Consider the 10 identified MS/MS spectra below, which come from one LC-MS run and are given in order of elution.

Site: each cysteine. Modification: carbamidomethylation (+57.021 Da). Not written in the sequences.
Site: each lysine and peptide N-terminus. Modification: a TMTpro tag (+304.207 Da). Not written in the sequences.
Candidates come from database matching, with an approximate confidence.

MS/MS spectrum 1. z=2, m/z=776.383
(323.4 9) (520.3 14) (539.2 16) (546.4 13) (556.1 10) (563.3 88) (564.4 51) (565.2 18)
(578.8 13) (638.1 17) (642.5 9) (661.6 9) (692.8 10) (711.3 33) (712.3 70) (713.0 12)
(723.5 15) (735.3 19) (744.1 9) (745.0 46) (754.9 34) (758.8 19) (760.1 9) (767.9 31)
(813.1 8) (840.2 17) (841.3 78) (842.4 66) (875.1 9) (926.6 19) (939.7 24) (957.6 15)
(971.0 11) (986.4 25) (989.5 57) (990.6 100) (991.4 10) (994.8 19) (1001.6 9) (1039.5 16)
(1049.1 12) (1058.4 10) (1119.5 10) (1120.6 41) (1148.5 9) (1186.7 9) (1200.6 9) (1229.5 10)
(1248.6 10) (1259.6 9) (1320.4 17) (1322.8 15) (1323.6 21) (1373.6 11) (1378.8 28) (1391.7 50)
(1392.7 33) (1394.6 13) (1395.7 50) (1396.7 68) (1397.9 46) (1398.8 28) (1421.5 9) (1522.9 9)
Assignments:
y5 563.3
y7 +YD 841.3
y9 +YD 1119.5
b3 +QYD 711.3
b5 +YD 989.5
b6-H2O 1058.4
First choice: QYDYDSSTIR (90%)
Modifications: only the fixed ones
Calculated monoisotopic mass: 1550.7537 Da
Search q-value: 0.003
Residues the ladder does not order: Y2-D3, Y4-D5, S6-R10

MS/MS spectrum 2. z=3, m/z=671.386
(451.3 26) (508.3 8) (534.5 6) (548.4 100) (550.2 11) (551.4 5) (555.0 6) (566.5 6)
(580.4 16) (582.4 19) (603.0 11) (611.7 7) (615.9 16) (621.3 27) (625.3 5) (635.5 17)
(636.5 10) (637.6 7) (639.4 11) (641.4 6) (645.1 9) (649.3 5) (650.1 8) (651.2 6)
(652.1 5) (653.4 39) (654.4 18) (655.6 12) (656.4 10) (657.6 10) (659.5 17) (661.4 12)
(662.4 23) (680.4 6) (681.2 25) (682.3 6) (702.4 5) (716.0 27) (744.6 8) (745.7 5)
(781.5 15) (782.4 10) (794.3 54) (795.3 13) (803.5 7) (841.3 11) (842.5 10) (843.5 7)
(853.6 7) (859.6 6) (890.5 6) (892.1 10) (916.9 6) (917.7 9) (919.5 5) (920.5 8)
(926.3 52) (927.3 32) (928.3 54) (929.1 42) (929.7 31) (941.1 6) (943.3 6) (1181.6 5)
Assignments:
y1 +K 451.3
y2 +M 582.4
y3 +A 653.4
y5 +AE 853.6
y8 +LSQ 1181.6
b7(2+) 580.4
b8(2+) +A 615.9
b9(2+) +E 680.4
b10(2+) +A 716.0
b11(2+) +M 781.5
y3 13C 654.4
First choice: LREQLSQAEAMK (99%)
Modifications: only the fixed ones
Calculated monoisotopic mass: 2011.1381 Da
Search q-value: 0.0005
Residues the ladder does not order: L1-Q4, L5-Q7

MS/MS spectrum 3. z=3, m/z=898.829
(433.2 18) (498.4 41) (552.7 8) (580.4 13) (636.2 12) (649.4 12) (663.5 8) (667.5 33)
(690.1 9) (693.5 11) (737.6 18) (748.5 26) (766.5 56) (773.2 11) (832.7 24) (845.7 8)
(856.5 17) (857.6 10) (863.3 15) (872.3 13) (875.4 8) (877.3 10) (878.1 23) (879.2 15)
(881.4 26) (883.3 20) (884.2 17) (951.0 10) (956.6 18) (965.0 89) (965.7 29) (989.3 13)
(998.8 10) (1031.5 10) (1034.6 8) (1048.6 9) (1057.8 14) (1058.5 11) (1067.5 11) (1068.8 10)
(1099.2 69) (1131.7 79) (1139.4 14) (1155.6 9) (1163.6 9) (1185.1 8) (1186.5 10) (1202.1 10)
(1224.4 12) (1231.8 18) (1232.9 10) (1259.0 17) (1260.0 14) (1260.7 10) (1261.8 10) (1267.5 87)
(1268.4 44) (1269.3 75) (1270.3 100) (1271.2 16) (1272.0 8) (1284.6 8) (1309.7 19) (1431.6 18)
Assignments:
y4 498.4
y9 965.7
y12 +PSC 1309.7
y15(2+) +PTR 832.7
y18(2+) +PPA 965.0
y20(2+) +SV 1058.5
y21(2+) +F 1131.7
b1 +Q 433.2
b2 +F 580.4
b3 +S 667.5
b4 +V 766.5
b7 +PPA 1031.5
b10(2+) +PTR 693.5
b17(2+) 1034.6
b18(2+) +E 1099.2
b19(2+) +I 1155.6
b21(2+) +PL 1260.7
b3-H2O 649.4
b4-H2O 748.5
First choice: QFSVPPAPTRPSCPAVAEIPLR (99%)
Modifications: only the fixed ones
Calculated monoisotopic mass: 2693.4648 Da
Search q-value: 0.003
Residues the ladder does not order: P5-A7, P8-R10, P11-C13, P14-A17, P20-L21

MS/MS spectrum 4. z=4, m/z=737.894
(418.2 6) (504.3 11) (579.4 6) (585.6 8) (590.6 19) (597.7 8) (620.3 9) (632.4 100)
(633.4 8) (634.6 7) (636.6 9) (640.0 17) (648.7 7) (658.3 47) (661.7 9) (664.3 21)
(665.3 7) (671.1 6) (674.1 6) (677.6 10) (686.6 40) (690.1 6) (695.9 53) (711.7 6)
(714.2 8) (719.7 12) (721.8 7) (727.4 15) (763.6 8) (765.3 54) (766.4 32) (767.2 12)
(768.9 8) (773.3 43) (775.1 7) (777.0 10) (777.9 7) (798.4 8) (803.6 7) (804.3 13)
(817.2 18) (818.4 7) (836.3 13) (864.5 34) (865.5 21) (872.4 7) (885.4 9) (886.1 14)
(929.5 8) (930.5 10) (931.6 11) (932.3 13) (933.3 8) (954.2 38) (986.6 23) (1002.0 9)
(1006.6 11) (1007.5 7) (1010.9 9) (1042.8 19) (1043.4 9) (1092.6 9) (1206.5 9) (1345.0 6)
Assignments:
y5 504.3
y6 +C 664.3
y7 +T 765.3
y8 +V 864.5
y11 +DNL 1206.5
y13(2+) +VH 721.8
y15(2+) +EV 836.3
y16(2+) +V 885.4
y17(2+) +H 954.2
y17(3+) 636.6
y18(2+) +I 1010.9
y21(3+) +PSL 773.3
b1 +I 418.2
b3 +VD 632.4
b8(2+) 590.6
b9(2+) +V 640.0
b12(2+) +EVV 803.6
b14(3+) +HD 620.3
b15(2+) +N 986.6
b15(3+) 658.3
b16(2+) +L 1043.4
b16(3+) 695.9
b17(2+) +V 1092.6
b5-H2O 798.4
b3 13C 633.4
y6 13C 665.3
y7 13C 766.4
y8 13C 865.5
First choice: IVDPSLIHVEVVHDNLVTCGNSAR (99%)
Modifications: only the fixed ones
Calculated monoisotopic mass: 2947.5510 Da
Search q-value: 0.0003
Residues the ladder does not order: V2-D3, P4-L6, E10-V11, G20-R24

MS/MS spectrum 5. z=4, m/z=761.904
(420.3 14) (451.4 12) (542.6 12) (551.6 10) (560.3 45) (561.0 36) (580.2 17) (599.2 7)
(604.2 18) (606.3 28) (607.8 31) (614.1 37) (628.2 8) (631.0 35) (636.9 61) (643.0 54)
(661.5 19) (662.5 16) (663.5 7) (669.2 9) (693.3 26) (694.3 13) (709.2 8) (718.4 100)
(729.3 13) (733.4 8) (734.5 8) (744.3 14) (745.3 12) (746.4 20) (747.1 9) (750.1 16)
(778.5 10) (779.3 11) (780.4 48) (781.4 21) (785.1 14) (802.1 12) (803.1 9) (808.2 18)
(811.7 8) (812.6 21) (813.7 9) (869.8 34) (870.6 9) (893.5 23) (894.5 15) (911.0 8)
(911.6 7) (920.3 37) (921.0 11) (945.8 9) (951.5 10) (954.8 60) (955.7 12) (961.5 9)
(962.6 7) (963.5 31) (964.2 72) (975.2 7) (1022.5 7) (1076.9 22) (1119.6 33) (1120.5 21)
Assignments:
y5 606.3
y6 +S 693.3
y7 +S 780.4
y8 +L 893.5
y9 +E 1022.5
y10 +P 1119.6
y10(2+) 560.3
y14(2+) 746.4
b4 733.4
b6 +LD 961.5
b13(2+) 869.8
b14(2+) +T 920.3
b14(3+) 614.1
b15(2+) +S 963.5
b15(3+) 643.0
b17(2+) +PE 1076.9
b17(3+) 718.4
y4 or b1 420.3
y6 13C 694.3
y7 13C 781.4
y8 13C 894.5
y10 13C 1120.5
First choice: DLTVLDHTRPTALTSPELSSWSASR (99%)
Modifications: only the fixed ones
Calculated monoisotopic mass: 3043.5899 Da
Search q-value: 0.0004
Residues the ladder does not order: D1-V4, L5-D6, H7-T11, A12-L13, W21-R25

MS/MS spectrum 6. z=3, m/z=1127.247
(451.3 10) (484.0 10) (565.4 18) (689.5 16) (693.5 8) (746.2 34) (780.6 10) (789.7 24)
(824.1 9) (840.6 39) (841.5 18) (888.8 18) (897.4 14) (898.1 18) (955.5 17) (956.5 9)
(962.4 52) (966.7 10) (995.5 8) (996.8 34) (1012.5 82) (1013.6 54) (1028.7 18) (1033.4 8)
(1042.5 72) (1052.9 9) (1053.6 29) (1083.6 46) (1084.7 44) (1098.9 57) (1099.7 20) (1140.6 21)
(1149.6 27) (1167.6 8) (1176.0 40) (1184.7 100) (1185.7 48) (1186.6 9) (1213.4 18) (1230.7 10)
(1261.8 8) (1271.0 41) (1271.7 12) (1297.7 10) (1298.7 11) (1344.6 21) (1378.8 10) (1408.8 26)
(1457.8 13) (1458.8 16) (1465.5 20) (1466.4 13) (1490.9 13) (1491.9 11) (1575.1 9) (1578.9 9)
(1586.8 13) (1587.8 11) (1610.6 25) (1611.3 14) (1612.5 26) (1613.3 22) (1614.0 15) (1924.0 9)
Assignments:
y1 +K 451.3
y2 +N 565.4
y3 +Q 693.5
y4 +F 840.6
y5 +D 955.5
y6 +G 1012.5
y7 +A 1083.6
y9 +IT 1297.7
y10 +C 1457.8
y11 +E 1586.8
b3 +NKD 966.7
b3(2+) 484.0
b5 +TY 1230.7
b6(2+) +F 689.5
b7 +L 1490.9
b7(2+) 746.2
b8(2+) +S 789.7
b10(2+) +SE 897.4
b11(2+) +E 962.4
b12(2+) +C 1042.5
b13(2+) +I 1098.9
b14(2+) +T 1149.6
b16(2+) +AG 1213.4
b17(2+) +D 1271.0
b18(2+) +F 1344.6
b20(2+) +QN 1465.5
y6-NH3 995.5
y8-NH3 1167.6
b10-H2O(2+) 888.8
b17-H2O(2+) 1261.8
y8 or b15(2+) 1184.7
y4 13C 841.5
y5 13C 956.5
y6 13C 1013.6
b7 13C 1491.9
y11 13C 1587.8
First choice: NKDTYFLSSEECITAGDFQNK (99%)
Modifications: only the fixed ones
Calculated monoisotopic mass: 3378.7224 Da
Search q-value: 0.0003
Residues the ladder does not order: N1-D3, T4-Y5, S9-E10

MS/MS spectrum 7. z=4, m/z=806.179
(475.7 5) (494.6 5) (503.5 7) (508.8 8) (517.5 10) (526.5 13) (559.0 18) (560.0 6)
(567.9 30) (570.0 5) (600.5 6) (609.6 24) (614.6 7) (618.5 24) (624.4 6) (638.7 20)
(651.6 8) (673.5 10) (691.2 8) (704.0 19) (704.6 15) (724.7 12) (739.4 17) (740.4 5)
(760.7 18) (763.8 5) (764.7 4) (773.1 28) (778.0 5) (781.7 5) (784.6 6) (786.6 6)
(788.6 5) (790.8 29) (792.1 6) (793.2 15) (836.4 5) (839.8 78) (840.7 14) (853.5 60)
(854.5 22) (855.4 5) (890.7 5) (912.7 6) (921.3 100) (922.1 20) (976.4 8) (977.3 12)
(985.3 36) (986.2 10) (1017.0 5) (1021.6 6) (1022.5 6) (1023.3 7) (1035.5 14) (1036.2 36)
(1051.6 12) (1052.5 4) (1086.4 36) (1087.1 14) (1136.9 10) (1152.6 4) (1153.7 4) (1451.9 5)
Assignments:
y7(2+) 570.0
y8(2+) +H 638.7
y9(2+) +M 704.0
y10(2+) +L 760.7
y12(2+) +AS 839.8
y13(2+) +Y 921.3
y14(2+) +Q 985.3
y15(2+) +T 1035.5
y16(3+) +T 724.7
y17(2+) +T 1136.9
y18(3+) +P 790.8
b3 +STM 624.4
b4 +D 739.4
b5 +N 853.5
b8 +PTT 1152.6
b11(2+) +TQY 773.1
b5-NH3 836.4
b11-H2O(2+) 763.8
y6(2+) or b7(2+) 526.5
y6 or b7 1051.6
y16(2+) or b17(2+) 1086.4
b4 13C 740.4
b5 13C 854.5
First choice: STMDNPTTTQYASLMHSFILKAR (99%)
Modifications: only the fixed ones
Calculated monoisotopic mass: 3220.6870 Da
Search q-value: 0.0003
Residues the ladder does not order: S1-M3, A12-S13, S17-R23

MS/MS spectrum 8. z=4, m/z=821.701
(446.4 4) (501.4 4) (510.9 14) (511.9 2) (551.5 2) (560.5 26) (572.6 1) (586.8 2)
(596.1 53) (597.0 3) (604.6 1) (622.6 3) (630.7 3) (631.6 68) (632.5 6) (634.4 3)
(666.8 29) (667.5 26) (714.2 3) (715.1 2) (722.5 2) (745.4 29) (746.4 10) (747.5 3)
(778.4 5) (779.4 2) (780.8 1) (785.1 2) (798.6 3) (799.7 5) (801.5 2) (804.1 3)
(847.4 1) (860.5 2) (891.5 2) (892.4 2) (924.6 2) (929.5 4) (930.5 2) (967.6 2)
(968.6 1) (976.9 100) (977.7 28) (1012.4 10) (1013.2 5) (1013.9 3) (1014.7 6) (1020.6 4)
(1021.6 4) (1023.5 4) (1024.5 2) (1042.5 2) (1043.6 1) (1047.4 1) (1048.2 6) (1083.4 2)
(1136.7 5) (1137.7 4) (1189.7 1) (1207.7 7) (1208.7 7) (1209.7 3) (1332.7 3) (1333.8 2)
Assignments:
y4 501.4
y6 +PF 745.4
y8 +LA 929.5
y19(2+) 976.9
y20(2+) +A 1012.4
b3 +TVE 634.4
b5 +SG 778.4
b7 +LE 1020.6
b7(2+) 510.9
b8(2+) +V 560.5
b9(2+) +A 596.1
b10(2+) +A 631.6
b11 +A 1332.7
b11(2+) 666.8
y6 13C 746.4
b5 13C 779.4
y8 13C 930.5
b7 13C 1021.6
b11 13C 1333.8
First choice: TVESGLEVAAAPSVTPQAGTALLAPFPTQR (90%)
Modifications: only the fixed ones
Calculated monoisotopic mass: 3282.7784 Da
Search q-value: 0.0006
Residues the ladder does not order: T1-E3, S4-G5, L6-E7, P12-L22, L23-A24, P25-F26, P27-R30

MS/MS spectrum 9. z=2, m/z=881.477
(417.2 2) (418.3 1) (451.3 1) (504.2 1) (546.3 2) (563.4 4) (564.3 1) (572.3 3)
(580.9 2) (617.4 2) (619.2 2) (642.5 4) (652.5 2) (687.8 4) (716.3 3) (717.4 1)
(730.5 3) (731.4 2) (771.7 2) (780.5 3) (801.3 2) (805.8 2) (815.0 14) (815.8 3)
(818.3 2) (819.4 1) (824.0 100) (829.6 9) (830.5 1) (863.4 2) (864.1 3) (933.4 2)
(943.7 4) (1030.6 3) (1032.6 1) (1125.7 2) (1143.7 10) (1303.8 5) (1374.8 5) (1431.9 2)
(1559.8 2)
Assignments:
y9 933.4
b3 +LQA 617.4
b4 +L 730.5
b5 +V 829.6
b6 +N 943.7
b7 +S 1030.6
b8 +L 1143.7
b9 +C 1303.8
b10 +A 1374.8
b11 +G 1431.9
b12 +Q 1559.8
b8-H2O 1125.7
b5 13C 830.5
First choice: LQALVNSLCAGQSP (99%)
Modifications: only the fixed ones
Calculated monoisotopic mass: 1760.9416 Da
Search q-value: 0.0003
Residues the ladder does not order: L1-A3, S13-P14

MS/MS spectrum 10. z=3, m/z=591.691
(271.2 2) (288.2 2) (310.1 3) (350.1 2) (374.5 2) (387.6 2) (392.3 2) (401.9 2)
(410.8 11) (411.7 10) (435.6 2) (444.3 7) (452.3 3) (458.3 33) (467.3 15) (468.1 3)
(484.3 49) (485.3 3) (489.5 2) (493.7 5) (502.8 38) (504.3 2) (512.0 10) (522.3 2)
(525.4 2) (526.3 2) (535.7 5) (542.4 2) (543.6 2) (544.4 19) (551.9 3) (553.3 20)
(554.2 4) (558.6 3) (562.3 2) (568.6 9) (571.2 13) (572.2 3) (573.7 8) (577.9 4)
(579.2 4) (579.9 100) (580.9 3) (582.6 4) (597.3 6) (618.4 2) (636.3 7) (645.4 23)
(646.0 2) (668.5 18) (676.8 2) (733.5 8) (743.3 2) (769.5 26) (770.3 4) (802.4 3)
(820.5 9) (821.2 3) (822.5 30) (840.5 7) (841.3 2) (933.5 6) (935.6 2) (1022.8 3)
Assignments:
y2 +LR 288.2
y4 +PV 484.3
y5 +L 597.3
y6 +A 668.5
y7 +T 769.5
y8 +A 840.5
b1 +S 392.3
b4 +PPF 733.5
b5 +S 820.5
b5(2+) 410.8
b6 +L 933.5
b7(2+) +A 502.8
b8(2+) +T 553.3
b10(2+) +AL 645.4
y8-H2O 822.5
y9-H2O 935.6
y10-H2O(2+) 512.0
b8-H2O(2+) 544.4
b9-H2O(2+) 579.9
y4-NH3 or b6(2+) 467.3
y4 13C 485.3
y7 13C 770.3
y8 13C 841.3
First choice: SPPFSLATALPVLR (99%)
Modifications: only the fixed ones
Calculated monoisotopic mass: 1772.0521 Da
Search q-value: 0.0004
Residues the ladder does not order: P2-F4, P11-V12, L13-R14

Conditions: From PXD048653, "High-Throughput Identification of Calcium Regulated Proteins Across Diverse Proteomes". Sample source (organism): Homo sapiens. The sample: strain: HEK293T; material: cell lysate, soluble fraction after heating; treatment: thermal gradient 42-62 °C (PISA); fraction: 3. enzyme=trypsin. Setup: Orbitrap Eclipse, CID. Fragments were measured at unit resolution, so match them within 0.5 m/z.